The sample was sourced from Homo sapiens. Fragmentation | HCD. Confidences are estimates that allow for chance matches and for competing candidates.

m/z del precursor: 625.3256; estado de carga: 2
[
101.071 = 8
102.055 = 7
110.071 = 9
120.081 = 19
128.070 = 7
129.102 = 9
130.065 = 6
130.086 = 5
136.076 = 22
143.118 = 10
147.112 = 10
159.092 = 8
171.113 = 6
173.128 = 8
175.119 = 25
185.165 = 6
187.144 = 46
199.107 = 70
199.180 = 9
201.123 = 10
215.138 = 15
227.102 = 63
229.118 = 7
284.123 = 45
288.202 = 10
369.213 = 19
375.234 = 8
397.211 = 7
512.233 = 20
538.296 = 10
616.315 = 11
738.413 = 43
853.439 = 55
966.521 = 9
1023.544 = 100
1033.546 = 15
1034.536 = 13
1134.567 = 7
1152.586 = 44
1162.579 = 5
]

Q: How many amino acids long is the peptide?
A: The peptide has 11 residues.

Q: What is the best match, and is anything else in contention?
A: PEGLDISYSLR
Est. probability: 99%
Could also be: -

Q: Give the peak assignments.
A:
- 175.119: y1+ +R
- 288.202: y2+ +L
- 375.234: y3+ +S
- 538.296: y4+ +Y
- 738.413: y6+ +IS
- 853.439: y7+ +D
- 966.521: y8+ +L
- 1023.544: y9+ +G
- 1152.586: y10+ +E
- 227.102: b2+ +PE
- 284.123: b3+ +G
- 397.211: b4+ +L
- 512.233: b5+ +D
- 1134.567: y10-H2O+
- 199.107: a2+
- 369.213: a4+
- 616.315: precursor-H2O++
- 143.118: int(GL-CO)
- 171.113: int(GL)
- 173.128: int(IS-CO)
- 201.123: int(IS)
- 229.118: int(LD)
- 102.055: imm E
- 136.076: imm Y

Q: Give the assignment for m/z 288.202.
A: The annotation at m/z 288.202 is y2+, which stands for the last 2 residues (LR), charge 1+.

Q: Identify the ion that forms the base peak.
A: m/z 1023.544 is assigned as y9+, that is, the last 9 residues (GLDISYSLR), charge 1+.

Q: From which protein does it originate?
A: Cadherin-17 (CDH17, Q12864), residues 593 to 603.